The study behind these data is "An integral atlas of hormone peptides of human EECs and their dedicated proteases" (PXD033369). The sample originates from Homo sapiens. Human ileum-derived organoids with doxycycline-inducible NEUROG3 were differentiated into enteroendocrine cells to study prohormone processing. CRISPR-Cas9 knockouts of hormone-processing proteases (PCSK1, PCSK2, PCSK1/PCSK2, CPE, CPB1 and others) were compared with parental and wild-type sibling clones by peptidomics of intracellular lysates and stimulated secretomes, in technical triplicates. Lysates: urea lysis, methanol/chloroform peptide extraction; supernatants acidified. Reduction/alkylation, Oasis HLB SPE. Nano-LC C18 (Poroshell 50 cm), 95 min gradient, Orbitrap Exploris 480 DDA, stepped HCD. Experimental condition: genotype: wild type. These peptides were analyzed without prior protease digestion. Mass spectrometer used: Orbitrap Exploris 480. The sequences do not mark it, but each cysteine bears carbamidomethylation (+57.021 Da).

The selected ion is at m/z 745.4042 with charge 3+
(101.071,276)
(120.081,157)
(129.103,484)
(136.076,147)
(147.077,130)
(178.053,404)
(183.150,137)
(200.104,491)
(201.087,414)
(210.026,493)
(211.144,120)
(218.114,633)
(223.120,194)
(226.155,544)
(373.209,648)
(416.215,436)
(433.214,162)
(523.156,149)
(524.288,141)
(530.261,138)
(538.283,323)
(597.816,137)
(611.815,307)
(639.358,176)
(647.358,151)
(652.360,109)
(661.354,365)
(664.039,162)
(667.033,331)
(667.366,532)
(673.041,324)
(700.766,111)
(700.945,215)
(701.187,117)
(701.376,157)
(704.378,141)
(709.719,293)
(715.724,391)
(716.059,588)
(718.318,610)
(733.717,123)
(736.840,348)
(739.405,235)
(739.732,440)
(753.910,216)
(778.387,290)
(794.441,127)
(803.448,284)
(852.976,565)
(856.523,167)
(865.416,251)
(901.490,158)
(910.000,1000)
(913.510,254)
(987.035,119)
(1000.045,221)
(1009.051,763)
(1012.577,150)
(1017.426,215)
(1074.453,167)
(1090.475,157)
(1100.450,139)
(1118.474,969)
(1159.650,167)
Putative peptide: YDRNTKSPLFVGKVVNPTQA
Match probability: 99%
Not ruled out: -
Modifications: none
Theoretical neutral mass: 2233.1855 Da
Precursor error: +2.3 ppm
Explained intensity: 48%
Bonds covered: 10 of 19
Protein match: Alpha-1-antiproteinase (SERPINA1, P34955)
Residues: 397-416
Protein's organism: Bos taurus
Measured neutral mass: 2233.191 Da
Peak identities:
mz,ion
218.114,y2
416.215,y4
530.261,y5
913.510,y9
1012.577,y10
1159.650,y11
778.387,b6
865.416,b7
433.214,b7 2+
538.283,b9 2+
611.815,b10 2+
661.354,b11 2+
753.910,b13 2+
803.448,b14 2+
852.976,b15 2+
910.000,b16 2+
1009.051,b18 2+
200.104,y2-H2O
201.087,y2-NH3
794.441,b14-H2O 2+
901.490,b16-NH3 2+
1000.045,b18-H2O 2+
739.405,p-H2O 3+
739.732,p-NH3 3+
183.150,int PL-CO
211.144,int PL
101.071,Q immonium
120.081,F immonium
136.076,Y immonium